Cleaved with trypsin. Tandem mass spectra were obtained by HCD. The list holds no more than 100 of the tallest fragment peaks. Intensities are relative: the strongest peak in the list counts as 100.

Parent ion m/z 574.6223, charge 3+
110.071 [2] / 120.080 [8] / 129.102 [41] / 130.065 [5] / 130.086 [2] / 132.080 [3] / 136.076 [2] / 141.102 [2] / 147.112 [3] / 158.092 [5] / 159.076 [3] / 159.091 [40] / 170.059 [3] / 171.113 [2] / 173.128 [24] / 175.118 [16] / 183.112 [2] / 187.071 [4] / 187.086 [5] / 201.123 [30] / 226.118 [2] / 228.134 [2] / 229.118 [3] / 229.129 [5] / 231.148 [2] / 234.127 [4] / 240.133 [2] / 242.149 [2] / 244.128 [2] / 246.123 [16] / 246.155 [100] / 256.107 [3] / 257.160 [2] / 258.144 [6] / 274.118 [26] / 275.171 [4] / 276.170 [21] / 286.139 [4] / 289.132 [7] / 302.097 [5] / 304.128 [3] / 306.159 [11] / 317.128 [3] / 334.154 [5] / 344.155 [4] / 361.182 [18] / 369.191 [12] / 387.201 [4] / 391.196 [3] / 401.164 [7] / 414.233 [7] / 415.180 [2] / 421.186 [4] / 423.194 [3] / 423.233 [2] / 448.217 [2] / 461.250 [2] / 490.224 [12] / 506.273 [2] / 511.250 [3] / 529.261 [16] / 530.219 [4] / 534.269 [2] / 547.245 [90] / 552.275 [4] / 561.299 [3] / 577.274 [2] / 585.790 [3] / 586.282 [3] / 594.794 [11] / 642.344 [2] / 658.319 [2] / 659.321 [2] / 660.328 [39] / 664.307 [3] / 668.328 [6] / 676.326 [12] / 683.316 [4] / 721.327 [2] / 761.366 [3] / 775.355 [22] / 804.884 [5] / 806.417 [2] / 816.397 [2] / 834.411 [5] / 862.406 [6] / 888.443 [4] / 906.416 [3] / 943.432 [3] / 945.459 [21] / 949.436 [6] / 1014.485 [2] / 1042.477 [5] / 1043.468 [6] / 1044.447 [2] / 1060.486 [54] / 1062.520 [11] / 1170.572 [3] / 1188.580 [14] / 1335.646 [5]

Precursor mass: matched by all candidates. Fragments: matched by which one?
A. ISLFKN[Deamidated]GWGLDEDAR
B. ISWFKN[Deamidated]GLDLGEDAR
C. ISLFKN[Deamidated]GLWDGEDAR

B
Series b and y, matched ions: 8 for A, 21 for B and 8 for C.

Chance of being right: 0.99
What each peak is:
120.080: Imm-F
158.092: y1-NH3
159.076: internal GE-CO
159.091: Imm-W
171.113: internal GL
173.128: a2
175.118: y1
183.112: b2-H2O
187.071: internal GE
201.123: b2
229.118: internal LD
229.129: y2-NH3
244.128: internal KN[Deamidated]
246.123: internal SW-CO
246.155: y2
256.107: internal SW-H2O
274.118: internal SW
276.170: internal FK
286.139: internal N[Deamidated]GL
302.097: internal GED
306.159: internal WF-CO
334.154: internal WF
344.155: y3-NH3
361.182: y3
369.191: b3-H2O
387.201: b3
391.196: internal FKN[Deamidated]
401.164: internal N[Deamidated]GLD
414.233: internal KN[Deamidated]GL
415.180: internal DLGE
421.186: internal SWF
448.217: internal FKN[Deamidated]G
490.224: y4
506.273: a4
530.219: y5-NH3
534.269: b4
547.245: y5
577.274: internal WFKN[Deamidated]
585.790: y11-H2O++
586.282: y11-NH3++
594.794: y11++
659.321: y12-H2O++
660.328: y6
668.328: y12++
761.366: y13++
775.355: y7
804.884: y14++
806.417: a7
816.397: b7-H2O
834.411: b7
888.443: y8
945.459: y9
1042.477: y10-H2O
1043.468: y10-NH3
1060.486: y10
1062.520: b9
1170.572: y11-H2O
1188.580: y11
1335.646: y12